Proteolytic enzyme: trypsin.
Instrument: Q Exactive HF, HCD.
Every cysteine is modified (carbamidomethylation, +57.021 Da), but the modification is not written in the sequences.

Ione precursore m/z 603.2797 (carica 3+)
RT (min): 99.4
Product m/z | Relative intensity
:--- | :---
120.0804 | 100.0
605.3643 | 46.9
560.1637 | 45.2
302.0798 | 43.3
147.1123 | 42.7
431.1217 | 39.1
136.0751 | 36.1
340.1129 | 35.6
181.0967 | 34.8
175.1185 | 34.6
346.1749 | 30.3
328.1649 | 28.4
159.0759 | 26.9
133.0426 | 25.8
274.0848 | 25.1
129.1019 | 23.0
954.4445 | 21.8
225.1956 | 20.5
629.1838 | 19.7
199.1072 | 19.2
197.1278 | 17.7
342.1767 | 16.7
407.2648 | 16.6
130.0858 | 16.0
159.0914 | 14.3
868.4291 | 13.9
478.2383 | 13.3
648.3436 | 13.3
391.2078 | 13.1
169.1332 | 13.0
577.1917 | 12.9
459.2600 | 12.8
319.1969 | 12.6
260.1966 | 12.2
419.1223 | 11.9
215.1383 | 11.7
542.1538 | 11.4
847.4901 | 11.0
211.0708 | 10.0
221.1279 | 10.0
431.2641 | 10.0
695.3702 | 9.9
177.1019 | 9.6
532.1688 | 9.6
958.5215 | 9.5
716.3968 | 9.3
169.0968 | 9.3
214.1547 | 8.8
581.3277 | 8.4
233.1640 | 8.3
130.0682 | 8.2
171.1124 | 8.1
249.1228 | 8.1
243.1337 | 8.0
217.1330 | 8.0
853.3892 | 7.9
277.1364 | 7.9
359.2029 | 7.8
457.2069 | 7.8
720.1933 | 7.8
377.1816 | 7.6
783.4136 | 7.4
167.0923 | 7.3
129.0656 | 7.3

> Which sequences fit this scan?
1) (+26)-DCEECIQLEPTFIK | 0.90

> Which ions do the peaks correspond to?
{"y(1)": 147.1123, "y(2)": 260.1966, "y(3)": 407.2648, "y(5)": 605.3643, "y(7)": 847.4901, "b(2)": 302.0798, "b(3)": 431.1217, "b(4)": 560.1637, "b(5)": 720.1933, "y(1)-H2O": 129.1019, "y(1)-NH3": 130.0858, "y(6)-H2O": 716.3968, "y(8)-NH3": 958.5215, "b(4)-H2O": 542.1538, "a(2)": 274.0848, "a(4)": 532.1688, "int. PTF-H2O": 328.1649, "int. PTF": 346.1749, "int. CEE": 419.1223, "int. PTFI": 459.2600, "immonium F": 120.0804, "immonium C(cam)": 133.0426}

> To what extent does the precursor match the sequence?
Against the calculated m/z of 603.2796, the error is +0.2 ppm.

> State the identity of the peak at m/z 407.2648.
The ion y(3) gives the peak at m/z 407.2648; it corresponds to the last 3 residues (FIK), charge 1+.

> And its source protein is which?
Stress-induced-phosphoprotein 1 (STIP1, P31948), residues 416 to 429.